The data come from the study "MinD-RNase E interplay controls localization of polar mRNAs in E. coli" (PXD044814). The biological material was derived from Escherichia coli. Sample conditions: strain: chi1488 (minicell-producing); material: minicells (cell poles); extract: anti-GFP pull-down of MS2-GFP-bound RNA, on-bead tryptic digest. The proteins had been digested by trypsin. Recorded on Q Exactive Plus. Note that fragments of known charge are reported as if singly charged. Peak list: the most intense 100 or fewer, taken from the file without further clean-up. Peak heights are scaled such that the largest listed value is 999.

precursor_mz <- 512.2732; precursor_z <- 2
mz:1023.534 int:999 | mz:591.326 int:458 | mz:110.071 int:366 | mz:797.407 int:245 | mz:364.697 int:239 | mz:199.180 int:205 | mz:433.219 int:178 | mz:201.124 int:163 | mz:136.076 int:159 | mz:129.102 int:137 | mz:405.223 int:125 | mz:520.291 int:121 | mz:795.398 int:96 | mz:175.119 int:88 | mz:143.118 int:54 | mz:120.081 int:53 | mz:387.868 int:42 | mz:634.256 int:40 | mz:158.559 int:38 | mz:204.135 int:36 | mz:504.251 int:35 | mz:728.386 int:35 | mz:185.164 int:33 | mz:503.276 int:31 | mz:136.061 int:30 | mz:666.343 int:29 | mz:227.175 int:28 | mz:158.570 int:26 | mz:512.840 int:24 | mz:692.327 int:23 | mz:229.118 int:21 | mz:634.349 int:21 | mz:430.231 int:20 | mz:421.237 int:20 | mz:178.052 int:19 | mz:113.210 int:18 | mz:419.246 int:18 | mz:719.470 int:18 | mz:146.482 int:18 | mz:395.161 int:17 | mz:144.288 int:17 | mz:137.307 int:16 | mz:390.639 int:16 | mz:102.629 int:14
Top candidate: (pyro)-QALHATMLR
Confidence: very high
Could also be: none
Modifications: cyclisation to pyroglutamate on the N-terminus | Elemental formula: C44H74N14O12S | Calculated monoisotopic mass: 1022.5331 Da | Mass error: -1.3 ppm | Explained intensity: 61% | Protein: Ribosomal large subunit pseudouridine synthase D (rluD, Q8X9F0) | Location: 277-285 | Measured neutral mass: 1022.532 Da
Fragment ions:
ion	m/z
parent	1023.534
y5	591.326
immonium H	110.071
y6 2+	364.697
b4	433.219
a4	405.223
y4	520.291
y1	175.119
b5	504.251
y6	728.386
y7 2+	421.237
y3	419.246